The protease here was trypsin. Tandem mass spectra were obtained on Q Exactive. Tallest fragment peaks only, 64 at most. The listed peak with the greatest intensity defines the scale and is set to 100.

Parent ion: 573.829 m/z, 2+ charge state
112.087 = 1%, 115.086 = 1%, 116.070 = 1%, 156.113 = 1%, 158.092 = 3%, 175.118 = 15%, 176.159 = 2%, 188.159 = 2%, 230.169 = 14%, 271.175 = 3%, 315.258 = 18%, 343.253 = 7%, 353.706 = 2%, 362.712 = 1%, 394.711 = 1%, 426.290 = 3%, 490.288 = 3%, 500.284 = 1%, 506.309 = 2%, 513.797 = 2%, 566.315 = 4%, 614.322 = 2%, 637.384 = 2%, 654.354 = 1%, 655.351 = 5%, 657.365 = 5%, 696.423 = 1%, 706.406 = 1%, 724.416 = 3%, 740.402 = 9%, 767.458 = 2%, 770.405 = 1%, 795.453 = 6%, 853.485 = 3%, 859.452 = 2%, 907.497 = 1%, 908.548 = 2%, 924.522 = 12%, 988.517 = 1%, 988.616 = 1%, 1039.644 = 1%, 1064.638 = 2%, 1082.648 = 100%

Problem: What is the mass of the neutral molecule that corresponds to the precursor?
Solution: Computed: 1145.643 Da. Method: (m/z − 1.00728) × 2.

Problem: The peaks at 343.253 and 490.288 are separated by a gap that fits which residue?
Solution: Gap 147.035: methionine (M) with oxidation, residue mass 147.035.

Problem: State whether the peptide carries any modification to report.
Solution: Yes. On the peptide: a TMT 6/10/11-plex tag on the N-terminus and oxidation on M2.

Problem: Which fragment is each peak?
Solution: imm R-NH3 112.087, y1-NH3 158.092, y1 175.118, intact tag 230.169, y2-NH3 271.175, a1 315.258, b1 343.253, b2-CH4SO 426.290, b2 490.288, b4-CH4SO 637.384, y6 657.365, b5-CH4SO 724.416, y7-CH4SO 740.402, b5-H2O 770.405, b6-CH4SO 795.453, b6 859.452

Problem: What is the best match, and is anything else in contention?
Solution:
- (+229.16)-IM(+15.99)PNSALR 99%

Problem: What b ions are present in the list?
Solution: b1, b2 and b6.

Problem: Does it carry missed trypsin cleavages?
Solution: Zero missed sites.

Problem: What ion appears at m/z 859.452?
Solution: The peak at m/z 859.452 is assigned to b6, which represents the first 6 residues (IMPNSA), charge 1+.